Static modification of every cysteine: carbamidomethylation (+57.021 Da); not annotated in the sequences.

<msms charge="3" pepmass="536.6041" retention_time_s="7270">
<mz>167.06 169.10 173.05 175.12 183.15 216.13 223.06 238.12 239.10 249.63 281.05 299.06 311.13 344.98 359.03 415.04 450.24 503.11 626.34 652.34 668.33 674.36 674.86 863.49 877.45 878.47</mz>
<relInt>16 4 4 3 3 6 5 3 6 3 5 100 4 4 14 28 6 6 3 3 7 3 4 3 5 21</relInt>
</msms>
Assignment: GDSPASSKP(ox)ISINYR (35%)
Measured neutral mass: 1606.790 Da
Identified fragments: y7 = 878.47; y12^3+ = 450.24; y12^2+ = 674.86; b2 = 173.05; y5 = 652.34; y1 = 175.12; y11^2+ = 626.34

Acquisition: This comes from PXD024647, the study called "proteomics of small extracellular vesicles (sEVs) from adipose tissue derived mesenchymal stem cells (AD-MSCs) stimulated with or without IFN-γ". The material is from Homo sapiens. The sample: strain: adipose tissue-derived mesenchymal stem cells (passage 4); material: small extracellular vesicles from culture supernatant; treatment: none (control); medium: serum-free advanced DMEM with GlutaMAX; time: 48 h conditioning; extract: ultracentrifugation-enriched small extracellular vesicles, tryptic digest. The peptides result from digestion with trypsin. Measured on Q Exactive HF.